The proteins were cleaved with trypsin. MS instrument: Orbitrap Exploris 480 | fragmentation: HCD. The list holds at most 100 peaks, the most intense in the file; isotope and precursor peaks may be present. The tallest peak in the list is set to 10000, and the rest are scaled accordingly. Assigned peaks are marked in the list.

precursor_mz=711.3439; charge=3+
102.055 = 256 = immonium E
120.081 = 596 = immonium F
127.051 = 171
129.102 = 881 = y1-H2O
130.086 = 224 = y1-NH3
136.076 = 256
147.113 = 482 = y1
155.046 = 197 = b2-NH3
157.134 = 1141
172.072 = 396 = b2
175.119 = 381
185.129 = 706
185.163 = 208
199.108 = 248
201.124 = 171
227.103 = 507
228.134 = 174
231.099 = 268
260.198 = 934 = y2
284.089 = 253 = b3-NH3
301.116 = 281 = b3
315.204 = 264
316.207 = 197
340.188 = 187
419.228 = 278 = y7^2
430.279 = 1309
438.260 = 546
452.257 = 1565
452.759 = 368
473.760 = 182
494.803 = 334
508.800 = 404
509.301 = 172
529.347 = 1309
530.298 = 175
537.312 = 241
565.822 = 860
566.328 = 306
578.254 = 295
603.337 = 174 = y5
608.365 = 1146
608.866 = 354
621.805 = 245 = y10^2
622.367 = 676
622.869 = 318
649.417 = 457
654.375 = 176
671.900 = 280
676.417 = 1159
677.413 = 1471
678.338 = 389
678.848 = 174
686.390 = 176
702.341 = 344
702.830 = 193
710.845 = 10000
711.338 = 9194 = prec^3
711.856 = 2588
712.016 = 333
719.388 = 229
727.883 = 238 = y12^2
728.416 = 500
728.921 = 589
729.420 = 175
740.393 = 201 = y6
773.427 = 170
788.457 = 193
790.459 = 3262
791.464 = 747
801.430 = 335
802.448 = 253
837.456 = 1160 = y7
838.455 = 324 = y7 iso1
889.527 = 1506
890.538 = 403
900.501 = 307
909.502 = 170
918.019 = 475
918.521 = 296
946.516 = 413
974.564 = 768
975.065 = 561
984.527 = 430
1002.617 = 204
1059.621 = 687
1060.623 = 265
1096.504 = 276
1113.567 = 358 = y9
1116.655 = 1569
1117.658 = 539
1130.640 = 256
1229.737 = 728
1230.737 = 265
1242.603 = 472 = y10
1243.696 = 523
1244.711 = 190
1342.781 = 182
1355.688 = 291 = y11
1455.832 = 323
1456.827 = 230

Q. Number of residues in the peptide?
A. 18 amino acid residues.

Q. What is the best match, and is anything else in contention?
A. GNEM(ox)TEVIEEFPHLDDIK (0.90)
Apparently also in the isolation window: ALLKNHPEIGGLVNFVGVVR (3+), giving 175.119 (y1) | 185.129 (b2) | 430.279 (y4) | 529.347 (y5) | 676.417 (y6) | 677.413 (b6) | 790.459 (y7) | 889.527 (y8) | 1002.617 (y9) | 1116.655 (y11) | 1130.640 (b11) | 1229.737 (y12) | 1342.781 (b13) | 1455.832 (y14) | 1456.827 (b14)